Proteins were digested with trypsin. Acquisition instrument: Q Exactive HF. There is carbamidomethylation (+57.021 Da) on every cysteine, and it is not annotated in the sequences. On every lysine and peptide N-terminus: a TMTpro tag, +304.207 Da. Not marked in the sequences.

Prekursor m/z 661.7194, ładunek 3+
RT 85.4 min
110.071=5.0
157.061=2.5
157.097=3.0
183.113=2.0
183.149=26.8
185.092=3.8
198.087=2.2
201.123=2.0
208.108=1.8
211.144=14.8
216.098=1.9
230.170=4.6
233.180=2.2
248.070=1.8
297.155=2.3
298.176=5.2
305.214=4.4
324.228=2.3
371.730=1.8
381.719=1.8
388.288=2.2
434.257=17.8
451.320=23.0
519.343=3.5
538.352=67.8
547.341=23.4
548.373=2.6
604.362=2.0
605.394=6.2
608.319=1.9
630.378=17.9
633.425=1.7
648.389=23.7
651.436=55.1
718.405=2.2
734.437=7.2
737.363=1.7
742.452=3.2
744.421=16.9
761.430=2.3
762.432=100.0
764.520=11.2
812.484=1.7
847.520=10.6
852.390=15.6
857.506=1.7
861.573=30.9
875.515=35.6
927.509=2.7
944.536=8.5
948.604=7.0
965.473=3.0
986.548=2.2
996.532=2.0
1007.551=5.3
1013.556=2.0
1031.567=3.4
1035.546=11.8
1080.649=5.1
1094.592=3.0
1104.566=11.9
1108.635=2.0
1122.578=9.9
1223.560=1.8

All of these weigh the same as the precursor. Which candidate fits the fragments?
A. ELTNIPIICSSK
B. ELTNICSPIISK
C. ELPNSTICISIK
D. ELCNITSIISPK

ELTNICSPIISK, labeled B.

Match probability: 99%
Fragment annotation: [(157.097, "internal SP-28"), (183.113, "internal IS-18"), (183.149, "internal PI-28"), (185.092, "internal SP"), (198.087, "internal TN-18"), (201.123, "internal IS"), (211.144, "internal PI"), (216.098, "internal TN"), (248.070, "internal CS"), (298.176, "internal SPI"), (305.214, "intact tag"), (324.228, "internal PII"), (434.257, "b1"), (451.320, "y1"), (519.343, "a2"), (538.352, "y2"), (547.341, "b2"), (630.378, "b3-18"), (633.425, "y3-18"), (648.389, "b3"), (651.436, "y3"), (734.437, "a4"), (744.421, "b4-18"), (762.432, "b4"), (764.520, "y4"), (847.520, "a5"), (857.506, "b5-18"), (861.573, "y5"), (875.515, "b5"), (948.604, "y6"), (1007.551, "a6"), (1035.546, "b6"), (1104.566, "b7-18"), (1108.635, "y7"), (1122.578, "b7")]